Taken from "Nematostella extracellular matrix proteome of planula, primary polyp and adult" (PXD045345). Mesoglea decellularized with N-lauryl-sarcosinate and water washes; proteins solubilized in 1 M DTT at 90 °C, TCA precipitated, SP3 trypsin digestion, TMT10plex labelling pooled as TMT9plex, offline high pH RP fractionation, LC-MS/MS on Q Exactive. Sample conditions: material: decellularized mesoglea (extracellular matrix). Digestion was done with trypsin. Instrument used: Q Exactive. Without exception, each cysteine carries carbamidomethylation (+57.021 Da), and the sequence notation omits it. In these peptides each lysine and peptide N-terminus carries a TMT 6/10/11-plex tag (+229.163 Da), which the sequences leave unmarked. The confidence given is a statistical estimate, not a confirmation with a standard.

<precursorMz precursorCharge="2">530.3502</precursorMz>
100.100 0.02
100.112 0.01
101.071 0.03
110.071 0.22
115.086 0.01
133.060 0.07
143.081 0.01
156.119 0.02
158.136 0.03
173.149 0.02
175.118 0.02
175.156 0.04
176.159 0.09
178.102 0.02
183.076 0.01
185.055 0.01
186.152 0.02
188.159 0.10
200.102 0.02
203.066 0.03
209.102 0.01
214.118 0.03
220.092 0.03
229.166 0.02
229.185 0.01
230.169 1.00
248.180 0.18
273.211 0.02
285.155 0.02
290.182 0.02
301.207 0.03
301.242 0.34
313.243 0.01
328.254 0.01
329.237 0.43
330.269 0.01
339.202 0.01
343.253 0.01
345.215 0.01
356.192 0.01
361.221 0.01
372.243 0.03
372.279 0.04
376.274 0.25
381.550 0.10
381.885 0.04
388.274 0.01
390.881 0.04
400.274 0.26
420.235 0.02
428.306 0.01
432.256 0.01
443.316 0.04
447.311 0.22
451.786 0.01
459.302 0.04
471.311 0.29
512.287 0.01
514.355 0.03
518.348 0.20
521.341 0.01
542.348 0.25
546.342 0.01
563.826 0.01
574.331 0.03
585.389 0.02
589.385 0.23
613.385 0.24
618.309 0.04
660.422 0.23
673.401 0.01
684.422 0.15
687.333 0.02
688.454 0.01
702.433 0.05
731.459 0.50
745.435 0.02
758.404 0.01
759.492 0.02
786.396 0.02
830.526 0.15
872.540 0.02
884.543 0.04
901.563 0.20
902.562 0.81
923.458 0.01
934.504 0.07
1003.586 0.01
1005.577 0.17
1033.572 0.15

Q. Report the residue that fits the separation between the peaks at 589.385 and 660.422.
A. The step is 71.037; alanine (A) has residue mass 71.037 and matches it.

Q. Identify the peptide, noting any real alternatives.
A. VAAAAAK (0.95)

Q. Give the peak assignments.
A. 115.086: internal-AA-CO, 143.081: internal-AA, 214.118: internal-AAA, 230.169: intact tag, 285.155: internal-AAAA, 301.242: a1, 329.237: b1, 372.279: a2, 376.274: y1, 400.274: b2, 443.316: a3, 447.311: y2, 471.311: b3, 514.355: a4, 518.348: y3, 521.341: precursor-H2O++, 542.348: b4, 585.389: a5, 589.385: y4, 613.385: b5, 660.422: y5, 684.422: b6, 731.459: y6

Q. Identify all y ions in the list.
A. y1, y2, y3, y4, y5 and y6.

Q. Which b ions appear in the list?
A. b1, b2, b3, b4, b5 and b6.

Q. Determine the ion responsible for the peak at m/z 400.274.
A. The peak at m/z 400.274 is assigned to b2, which represents the first 2 residues (VA), charge 1+.

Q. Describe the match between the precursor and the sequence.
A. From the calculated m/z, 530.3500, an error of +0.4 ppm follows.